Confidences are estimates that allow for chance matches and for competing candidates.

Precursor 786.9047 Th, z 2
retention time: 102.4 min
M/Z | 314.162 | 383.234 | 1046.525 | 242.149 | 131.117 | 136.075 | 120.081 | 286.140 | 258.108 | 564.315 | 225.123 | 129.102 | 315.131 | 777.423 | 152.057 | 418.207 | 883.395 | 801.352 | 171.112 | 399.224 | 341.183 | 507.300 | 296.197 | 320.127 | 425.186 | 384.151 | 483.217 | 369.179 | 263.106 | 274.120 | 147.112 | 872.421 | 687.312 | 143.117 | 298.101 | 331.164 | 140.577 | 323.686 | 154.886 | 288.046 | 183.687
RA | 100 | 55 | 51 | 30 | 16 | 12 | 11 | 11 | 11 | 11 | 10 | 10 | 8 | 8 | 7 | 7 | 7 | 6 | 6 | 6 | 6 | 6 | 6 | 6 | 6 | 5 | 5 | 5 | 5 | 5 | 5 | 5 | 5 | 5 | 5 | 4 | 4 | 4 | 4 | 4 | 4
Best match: LQEGVPGDNVGFNVK (90%)
Modified residues: none
Matched intensity: 36%
Bond coverage: 5 of 14
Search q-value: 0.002
Specificity: one end was not made by the enzyme
Order not fixed by the main ion series: L1-Q2, E3-V5, P6-D8, N9-V10, G11-V14
Annotation: imm F 120.081, y1-H2O 129.102, y1 147.112, b2-NH3 225.123, b2 242.149, int. EGV 286.140, int. QEG 315.131, int. VPGD 369.179, int. PGDN 384.151, int. NVGF 418.207, int. PGDNV 483.217, y5 564.315, y7 777.423, y10 1046.525

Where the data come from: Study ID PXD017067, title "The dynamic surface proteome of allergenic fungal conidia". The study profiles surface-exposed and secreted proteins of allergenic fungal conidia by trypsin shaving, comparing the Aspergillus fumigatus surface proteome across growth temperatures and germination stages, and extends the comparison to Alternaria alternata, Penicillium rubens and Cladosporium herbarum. Live conidia washed in ammonium bicarbonate, shaved with trypsin for 5 min, filtered and dried; secreted proteins purified by C4 SPE and digested. Nano-RSLC C18 reversed-phase, Q Exactive Plus/HF, positive mode, Top10 DDA with HCD. The sample: strain: CEA10; material: resting conidia. Digestion of the proteins employed trypsin.